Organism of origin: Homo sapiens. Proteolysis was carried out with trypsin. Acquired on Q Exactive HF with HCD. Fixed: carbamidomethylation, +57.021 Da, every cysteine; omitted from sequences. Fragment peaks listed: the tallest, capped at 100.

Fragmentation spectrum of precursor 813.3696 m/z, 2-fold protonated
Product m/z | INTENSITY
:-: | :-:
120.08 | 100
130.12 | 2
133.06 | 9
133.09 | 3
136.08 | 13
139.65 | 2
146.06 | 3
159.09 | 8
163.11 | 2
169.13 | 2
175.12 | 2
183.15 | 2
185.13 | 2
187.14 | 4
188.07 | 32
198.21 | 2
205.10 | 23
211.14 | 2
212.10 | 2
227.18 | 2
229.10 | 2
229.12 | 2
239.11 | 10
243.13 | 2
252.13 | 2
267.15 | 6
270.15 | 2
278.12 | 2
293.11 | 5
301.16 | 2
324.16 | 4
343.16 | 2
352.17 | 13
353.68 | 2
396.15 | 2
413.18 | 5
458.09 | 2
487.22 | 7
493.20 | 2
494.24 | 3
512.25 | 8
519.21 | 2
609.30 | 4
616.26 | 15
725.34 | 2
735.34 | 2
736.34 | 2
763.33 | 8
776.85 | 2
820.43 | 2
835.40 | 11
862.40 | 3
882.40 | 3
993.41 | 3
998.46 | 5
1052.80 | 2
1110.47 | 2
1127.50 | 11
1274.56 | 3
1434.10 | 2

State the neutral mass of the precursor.
In daltons, 1624.725, from (m/z − 1.00728) × 2.

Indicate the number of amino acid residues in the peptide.
It contains 13 residues.

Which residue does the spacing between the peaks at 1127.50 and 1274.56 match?
Spacing 147.06 -> phenylalanine (F), residue mass 147.07.

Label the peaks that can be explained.
- 205.10: y1 +W
- 352.17: y2 +F
- 512.25: b5
- 609.30: b6 +P
- 835.40: b8 +PE
- 998.46: b9 +Y
- 1127.50: b10 +E
- 1274.56: b11 +F
- 494.24: b5-H2O
- 1110.47: b10-NH3
- 169.13: a2
- 212.10: int. PN
- 293.11: int. EY
- 324.16: int. PPE
- 413.18: int. PNSN
- 487.22: int. PPEY
- 519.21: int. PEYE
- 616.26: int. PPEYE
- 763.33: int. PPEYEF
- 120.08: immonium F
- 136.08: immonium Y
- 159.09: immonium W

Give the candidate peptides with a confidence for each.
VPNSNPPEYEFFW [99%]

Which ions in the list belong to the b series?
b5, b6, b8, b9, b10 and b11.

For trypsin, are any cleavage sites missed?
No missed sites.

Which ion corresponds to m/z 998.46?
For m/z 998.46, the assignment is b9: the first 9 residues (VPNSNPPEY), charge 1+.